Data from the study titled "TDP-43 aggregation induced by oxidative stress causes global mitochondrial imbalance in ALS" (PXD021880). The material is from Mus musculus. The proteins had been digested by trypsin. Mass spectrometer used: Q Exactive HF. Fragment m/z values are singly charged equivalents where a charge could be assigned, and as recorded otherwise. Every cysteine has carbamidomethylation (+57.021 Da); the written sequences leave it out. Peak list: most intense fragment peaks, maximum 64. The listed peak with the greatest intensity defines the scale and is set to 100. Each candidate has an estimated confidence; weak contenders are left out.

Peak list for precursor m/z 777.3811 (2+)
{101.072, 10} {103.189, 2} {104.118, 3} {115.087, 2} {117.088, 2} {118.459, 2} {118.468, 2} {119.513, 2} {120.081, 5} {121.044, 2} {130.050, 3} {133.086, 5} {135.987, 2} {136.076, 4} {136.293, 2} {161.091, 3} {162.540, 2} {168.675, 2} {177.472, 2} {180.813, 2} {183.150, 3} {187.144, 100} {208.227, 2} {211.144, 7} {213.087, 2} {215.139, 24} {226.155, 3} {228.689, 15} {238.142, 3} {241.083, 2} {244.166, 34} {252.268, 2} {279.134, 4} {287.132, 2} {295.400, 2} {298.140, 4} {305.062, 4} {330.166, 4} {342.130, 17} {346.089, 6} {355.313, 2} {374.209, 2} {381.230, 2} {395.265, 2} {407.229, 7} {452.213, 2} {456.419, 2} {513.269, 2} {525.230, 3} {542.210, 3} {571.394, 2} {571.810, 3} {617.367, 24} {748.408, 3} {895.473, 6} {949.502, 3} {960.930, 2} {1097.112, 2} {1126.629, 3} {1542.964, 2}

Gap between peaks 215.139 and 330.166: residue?
Spacing 115.027 -> aspartate (D), residue mass 115.027.

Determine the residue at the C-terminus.
Lysine, symbol K.

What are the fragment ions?
244.166,y2 +PK
407.229,y3 +Y
617.367,y5 +PL
748.408,y6 +M
895.473,y7 +F
215.139,b2 +TL
330.166,b3 +D
226.155,y2-H2O
542.210,b5-H2O
187.144,a2
183.150,internal PL-CO
211.144,internal PL
346.089,internal DDD
374.209,internal PLY
120.081,imm(F)
136.076,imm(Y)

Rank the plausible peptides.
TLDDDVFMPLYPK [very strong, 99%]